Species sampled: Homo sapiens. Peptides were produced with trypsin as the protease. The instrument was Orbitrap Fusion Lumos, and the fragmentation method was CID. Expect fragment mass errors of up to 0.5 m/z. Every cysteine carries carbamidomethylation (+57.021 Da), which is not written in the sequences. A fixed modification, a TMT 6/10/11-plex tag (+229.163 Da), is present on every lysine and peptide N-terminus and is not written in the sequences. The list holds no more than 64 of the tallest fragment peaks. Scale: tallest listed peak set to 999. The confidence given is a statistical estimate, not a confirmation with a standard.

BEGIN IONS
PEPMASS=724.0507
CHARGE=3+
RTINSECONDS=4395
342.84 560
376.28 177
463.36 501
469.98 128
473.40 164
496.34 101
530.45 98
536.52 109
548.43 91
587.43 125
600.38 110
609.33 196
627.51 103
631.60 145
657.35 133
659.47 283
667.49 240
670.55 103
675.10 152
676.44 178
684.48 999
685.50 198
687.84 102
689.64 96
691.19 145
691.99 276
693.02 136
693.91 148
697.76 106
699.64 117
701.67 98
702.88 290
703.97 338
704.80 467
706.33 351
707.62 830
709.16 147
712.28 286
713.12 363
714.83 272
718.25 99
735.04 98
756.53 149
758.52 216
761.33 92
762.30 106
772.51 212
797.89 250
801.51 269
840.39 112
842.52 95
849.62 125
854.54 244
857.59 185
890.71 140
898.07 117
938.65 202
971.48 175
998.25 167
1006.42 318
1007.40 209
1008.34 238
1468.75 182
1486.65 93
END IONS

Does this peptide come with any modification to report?
Yes. What should be reported: dehydration on D11.

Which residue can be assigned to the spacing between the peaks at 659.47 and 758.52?
The gap comes to 99.05. The residue that fits is valine (V), residue mass 99.07.

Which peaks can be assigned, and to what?
y2 = 463.36; b4 = 659.47; y6 = 801.51; b13^2 = 797.89; b14^2 = 854.54; b5 = 758.52; y7 = 938.65; b6 = 857.59; b10-H2O^2 = 676.44; y1 = 376.28; b7 = 971.48; y12^2 = 756.53; y10^2 = 657.35; y7^2 = 469.98; b15^2 = 898.07; y9^2 = 600.38; prec-H2O^3 = 718.25

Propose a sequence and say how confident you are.
NVTDVVNTCHD[Dehydrated]AGISK (prob. 90%)

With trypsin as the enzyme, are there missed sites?
None present.